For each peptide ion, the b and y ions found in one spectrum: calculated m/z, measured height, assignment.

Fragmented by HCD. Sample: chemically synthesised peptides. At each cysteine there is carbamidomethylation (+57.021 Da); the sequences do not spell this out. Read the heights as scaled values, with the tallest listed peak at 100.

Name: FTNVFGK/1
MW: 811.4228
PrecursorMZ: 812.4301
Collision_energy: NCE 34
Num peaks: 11
147.1128 11 y1
204.1343 30 y2
249.1234 14 b2
351.2027 100 y3
363.1663 91 b3
450.2711 22 y4
462.2347 46 b4
564.3140 21 y5
609.3031 7 b5
665.3617 11 y6
666.3246 4 b6

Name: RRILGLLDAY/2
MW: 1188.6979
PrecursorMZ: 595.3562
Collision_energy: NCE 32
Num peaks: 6
182.0812 6 y1
253.1183 3 y2
355.2452 2 b6(2+)
411.7873 4 b7(2+)
469.3007 100 b8(2+)
504.8193 6 b9(2+)

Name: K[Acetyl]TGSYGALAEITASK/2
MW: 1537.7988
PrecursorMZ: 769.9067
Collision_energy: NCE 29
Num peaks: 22
147.1128 9 y1
234.1448 20 y2
272.1605 59 b2
305.1819 14 y3
329.1819 15 b3
406.2296 36 y4
416.2140 19 b4
519.3137 25 y5
579.2773 4 b5
636.2988 3 b6
648.3563 21 y6
707.3359 3 b7
719.3934 38 y7
820.4199 3 b8
832.4775 27 y8
903.5146 15 y9
960.5360 96 y10
1020.4996 8 b10
1123.5994 55 y11
1210.6313 24 y12
1267.6528 100 y13
1368.7006 33 y14

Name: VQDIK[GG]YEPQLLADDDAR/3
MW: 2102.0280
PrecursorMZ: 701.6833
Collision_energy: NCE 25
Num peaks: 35
175.1190 2 y1
228.1343 32 b2
246.1561 19 y2
343.1612 24 b3
361.1830 5 y3
388.1827 4 y7(2+)
444.7247 2 y8(2+)
456.2453 10 b4
476.2100 10 y4
495.7482 2 b7(2+)
544.2745 3 b8(2+)
557.2804 63 y10(2+)
591.2369 33 y5
608.3038 19 b9(2+)
621.8017 2 y11(2+)
662.2740 100 y6
664.8459 18 b10(2+)
698.3832 10 b5
703.3333 2 y12(2+)
721.3879 4 b11(2+)
775.3581 78 y7
824.4023 17 y13(2+)
861.4465 7 b6
880.9443 9 y14(2+)
888.4421 39 y8
929.4469 2 b15(2+)
938.4578 23 y15(2+)
990.4891 29 b7
1002.4871 3 y16(2+)
1016.5007 6 y9
1113.5535 30 y10
1215.6005 8 b9
1242.5961 6 y11
1328.6844 4 b10
1405.6594 7 y12

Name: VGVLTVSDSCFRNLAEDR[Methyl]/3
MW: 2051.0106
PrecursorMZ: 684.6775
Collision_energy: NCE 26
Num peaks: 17
157.0972 4 b2
189.1346 4 y1
256.1656 26 b3
304.1616 3 y2
369.2496 6 b4
470.2973 4 b5
517.7725 1 y8(2+)
569.3657 2 b6
597.7878 2 y9(2+)
641.3038 15 y10(2+)
698.8173 17 y11(2+)
742.3334 56 y12(2+)
791.8676 49 y13(2+)
842.3914 100 y14(2+)
898.9334 60 y15(2+)
948.4677 6 y16(2+)
976.9784 15 y17(2+)

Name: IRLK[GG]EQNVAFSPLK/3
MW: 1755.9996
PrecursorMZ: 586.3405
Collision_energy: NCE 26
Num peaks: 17
147.1128 9 y1
270.1924 5 b2
357.2496 11 y3
377.7321 4 b5(2+)
441.7614 9 b6(2+)
444.2816 11 y4
498.7829 15 b7(2+)
548.3171 42 b8(2+)
566.8035 4 y10(2+)
583.8356 13 b9(2+)
591.3501 27 y5
662.3872 100 y6
754.4570 6 b5
761.4556 22 y7
875.4985 14 y8
882.5156 7 b6
996.5585 6 b7

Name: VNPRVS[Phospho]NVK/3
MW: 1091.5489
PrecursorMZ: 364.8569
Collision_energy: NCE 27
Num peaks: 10
147.1128 58 y1
214.1186 37 b2
246.1812 8 y2
360.2242 4 y3
440.2260 100 y7(2+)
467.2725 2 b4
497.2475 22 y8(2+)
527.2225 3 y4
733.3393 10 b6
847.3822 3 b7

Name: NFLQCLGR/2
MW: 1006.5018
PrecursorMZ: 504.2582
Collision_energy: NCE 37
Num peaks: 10
175.1190 12 y1
232.1404 14 y2
262.1186 21 b2
317.1605 2 y5(2+)
345.2245 11 y3
375.2027 13 b3
505.2551 42 y4
633.3137 76 y5
746.3978 100 y6
893.4662 4 y7

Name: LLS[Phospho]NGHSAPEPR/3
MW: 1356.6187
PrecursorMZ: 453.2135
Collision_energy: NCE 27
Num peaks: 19
175.1190 9 y1
227.1754 16 b2
249.6372 15 y4(2+)
272.1717 100 y2
351.6522 3 b6(2+)
394.1738 3 b3
395.1682 8 b7(2+)
397.2012 11 y7(2+)
401.2143 5 y3
425.7119 7 y8(2+)
430.6867 4 b8(2+)
482.7334 10 y9(2+)
498.2671 59 y4
566.2326 36 y10(2+)
569.3042 24 y5
622.7746 11 y11(2+)
656.3362 45 y6
793.3951 17 y7
850.4166 4 y8

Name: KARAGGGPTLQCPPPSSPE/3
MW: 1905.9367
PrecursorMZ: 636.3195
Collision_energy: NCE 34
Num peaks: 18
148.0604 6 y1
245.1132 100 y2
332.1452 7 y3
398.7249 3 b9(2+)
455.2669 4 b10(2+)
519.2961 7 b11(2+)
598.3420 1 b7
599.3115 10 b12(2+)
613.2828 3 y6
647.8379 5 b13(2+)
696.3643 4 b14(2+)
710.3356 3 y7
788.4067 1 b16(2+)
796.4424 1 b9
831.9227 4 b17(2+)
909.5265 2 b10
1037.5851 3 b11
1197.6157 2 b12

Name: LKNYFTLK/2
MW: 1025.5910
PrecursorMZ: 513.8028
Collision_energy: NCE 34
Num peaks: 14
147.1128 30 y1
242.1863 15 b2
260.1969 16 y2
356.2292 7 b3
361.2445 22 y3
457.2607 32 y7(2+)
508.3130 19 y4
519.2925 1 b4
666.3610 2 b5
671.3763 22 y5
767.4086 10 b6
785.4192 100 y6
880.4927 2 b7
913.5142 17 y7